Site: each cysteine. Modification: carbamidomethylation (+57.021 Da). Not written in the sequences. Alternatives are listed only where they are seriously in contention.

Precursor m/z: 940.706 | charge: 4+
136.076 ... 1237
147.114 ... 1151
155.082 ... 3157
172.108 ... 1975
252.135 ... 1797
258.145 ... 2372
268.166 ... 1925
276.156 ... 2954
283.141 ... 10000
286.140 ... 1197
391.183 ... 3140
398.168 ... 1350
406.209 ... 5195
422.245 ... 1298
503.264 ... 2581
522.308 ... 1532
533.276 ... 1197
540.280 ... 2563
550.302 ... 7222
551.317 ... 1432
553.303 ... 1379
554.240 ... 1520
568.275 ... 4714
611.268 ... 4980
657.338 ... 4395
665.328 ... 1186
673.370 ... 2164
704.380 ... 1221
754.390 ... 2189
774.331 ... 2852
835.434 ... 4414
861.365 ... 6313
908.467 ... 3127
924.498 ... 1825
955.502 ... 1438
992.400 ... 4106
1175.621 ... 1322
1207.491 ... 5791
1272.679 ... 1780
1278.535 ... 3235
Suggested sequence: DGIPGQPGLPGPPGPPGPPGPPGLGGNFASQMSYGYDEK (confidence 90%)
Mods: none; Molecular formula: C169H247N43O53S; Theoretical neutral mass: 3758.7675 Da; Backbone bonds with an ion: 13 of 38; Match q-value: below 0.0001; Protein match: Collagen alpha-1(I) chain (Col1a1, P11087); Location: 122-160; Measured neutral mass: 3758.795 Da; Order not fixed by the main ion series: D1-I3, P4-Q6, G8-L9, P10-F28, S30-Q31, G35-Y36
Peaks accounted for:
136.076  imm(Y)
147.114  y1
155.082  internal-PG
252.135  internal-PGP
258.145  a3
268.166  internal-GIP
276.156  y2
283.141  internal-PGQ
286.140  b3
391.183  y3
406.209  internal-PGPPG
503.264  internal-PGPPGP
540.280  a6
550.302  internal-PGQPGL
568.275  b6
611.268  y5
665.328  b7
774.331  y6
835.434  b9
861.365  y7
992.400  y8
1207.491  y10
1278.535  y11

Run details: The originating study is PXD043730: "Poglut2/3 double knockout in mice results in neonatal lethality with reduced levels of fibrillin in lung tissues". The sample material stems from Mus musculus. Protein cleavage by trypsin. MS instrument: Q Exactive | fragmentation: HCD.